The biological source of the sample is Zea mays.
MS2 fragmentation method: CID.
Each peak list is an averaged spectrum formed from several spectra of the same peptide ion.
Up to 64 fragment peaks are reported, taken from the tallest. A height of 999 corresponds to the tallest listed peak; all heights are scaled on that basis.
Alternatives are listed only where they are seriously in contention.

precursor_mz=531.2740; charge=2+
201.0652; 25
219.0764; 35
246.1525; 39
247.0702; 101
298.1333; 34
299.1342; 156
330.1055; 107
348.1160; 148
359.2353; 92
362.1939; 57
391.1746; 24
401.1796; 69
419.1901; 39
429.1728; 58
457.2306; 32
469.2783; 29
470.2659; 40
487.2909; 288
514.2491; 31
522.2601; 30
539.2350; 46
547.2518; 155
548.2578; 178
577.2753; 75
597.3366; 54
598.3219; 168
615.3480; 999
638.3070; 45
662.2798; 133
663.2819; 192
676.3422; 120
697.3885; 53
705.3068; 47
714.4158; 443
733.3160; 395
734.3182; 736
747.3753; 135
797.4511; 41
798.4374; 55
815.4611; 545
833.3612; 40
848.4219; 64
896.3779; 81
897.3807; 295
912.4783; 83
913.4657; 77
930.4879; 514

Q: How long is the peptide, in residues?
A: The peptide has 9 residues.

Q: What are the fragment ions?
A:
ion	m/z
y2 +AR	246.15
y3 +L	359.24
y4 +Q	487.29
y5 +Q	615.35
y6 +V	714.42
y7 +T	815.46
y8 +D	930.49
b2 +MD	247.07
b3 +T	348.12
y4-H2O	469.28
y4-NH3	470.27
y5-NH3	598.32
y6-NH3	697.39
y7-H2O	797.45
y7-NH3	798.44
y8-H2O	912.48
y8-NH3	913.47
y8-NH3 2+	457.23
b3-H2O	330.11
b4-H2O	429.17
a2	219.08
prec-H2O 2+	522.26

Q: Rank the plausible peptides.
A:
1. MDTVQQLAR [near certain]